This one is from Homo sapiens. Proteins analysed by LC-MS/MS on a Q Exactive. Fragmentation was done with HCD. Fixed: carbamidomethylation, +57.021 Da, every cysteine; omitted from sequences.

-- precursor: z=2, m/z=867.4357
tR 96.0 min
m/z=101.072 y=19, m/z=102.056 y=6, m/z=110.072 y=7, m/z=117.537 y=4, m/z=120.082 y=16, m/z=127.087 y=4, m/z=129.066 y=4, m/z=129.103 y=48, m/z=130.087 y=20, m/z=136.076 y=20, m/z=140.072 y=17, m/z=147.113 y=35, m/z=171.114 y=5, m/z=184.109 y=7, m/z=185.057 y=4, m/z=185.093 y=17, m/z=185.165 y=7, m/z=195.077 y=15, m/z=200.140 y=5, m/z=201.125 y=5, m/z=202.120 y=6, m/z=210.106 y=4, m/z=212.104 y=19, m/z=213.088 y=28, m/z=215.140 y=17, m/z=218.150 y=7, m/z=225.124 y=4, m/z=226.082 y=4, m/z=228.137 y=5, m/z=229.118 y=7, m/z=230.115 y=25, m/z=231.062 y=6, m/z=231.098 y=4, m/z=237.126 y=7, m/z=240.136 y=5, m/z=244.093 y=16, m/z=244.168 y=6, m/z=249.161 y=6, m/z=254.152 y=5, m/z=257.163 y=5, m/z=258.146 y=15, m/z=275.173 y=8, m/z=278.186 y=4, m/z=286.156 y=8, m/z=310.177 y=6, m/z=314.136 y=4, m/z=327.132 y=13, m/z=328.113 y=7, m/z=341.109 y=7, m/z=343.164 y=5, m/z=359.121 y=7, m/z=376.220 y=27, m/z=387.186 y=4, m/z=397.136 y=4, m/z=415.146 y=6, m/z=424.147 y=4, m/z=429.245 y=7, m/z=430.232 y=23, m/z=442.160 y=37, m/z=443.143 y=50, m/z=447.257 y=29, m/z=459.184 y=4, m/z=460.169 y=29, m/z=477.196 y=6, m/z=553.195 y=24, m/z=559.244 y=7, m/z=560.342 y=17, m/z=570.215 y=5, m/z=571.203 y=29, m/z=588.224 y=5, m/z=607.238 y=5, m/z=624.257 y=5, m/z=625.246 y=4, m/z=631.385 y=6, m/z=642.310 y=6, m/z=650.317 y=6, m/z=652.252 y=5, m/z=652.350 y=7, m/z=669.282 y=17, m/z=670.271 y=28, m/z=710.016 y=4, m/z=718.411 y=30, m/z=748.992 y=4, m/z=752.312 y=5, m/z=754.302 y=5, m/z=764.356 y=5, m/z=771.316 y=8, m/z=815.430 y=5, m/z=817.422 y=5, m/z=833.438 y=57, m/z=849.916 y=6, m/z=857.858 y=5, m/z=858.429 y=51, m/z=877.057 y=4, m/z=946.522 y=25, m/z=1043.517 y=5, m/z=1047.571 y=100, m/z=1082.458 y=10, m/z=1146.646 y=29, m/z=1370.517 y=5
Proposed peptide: QTDDQVTIDSALATQK
Conf.: 99%
Also possible: none
Mods: none | Molecular formula: C71H120N20O30 | Calculated monoisotopic mass: 1732.8479 Da | Bond coverage: 13 of 15 | Measured neutral mass: 1732.857 Da
Explained peaks: 101.072 a1; 129.103 y1-H2O; 130.087 y1-NH3; 147.113 y1; 200.140 int. QV-CO; 201.125 int. VT; 202.120 a2; 212.104 b2-H2O; 213.088 b2-NH3; 215.140 int. TI; 228.137 int. QV; 229.118 int. ID; 230.115 b2; 231.062 int. DD; 244.093 int. DQ; 257.163 y2-H2O; 258.146 y2-NH3; 275.173 y2; 327.132 b3-H2O; 328.113 b3-NH3; 343.164 int. DQV; 359.121 int. DDQ; 376.220 y3; 387.186 int. IDSA; 429.245 y4-H2O; 430.232 y4-NH3; 442.160 b4-H2O; 443.143 b4-NH3; 447.257 y4; 460.169 b4; 560.342 y5; 570.215 b5-H2O; 571.203 b5-NH3; 588.224 b5; 631.385 y6; 669.282 b6-H2O; 670.271 b6-NH3; 718.411 y7; 771.316 b7-NH3; 815.430 y8-H2O; 833.438 y8; 858.429 parent-H2O^2; 946.522 y9; 1047.571 y10; 1146.646 y11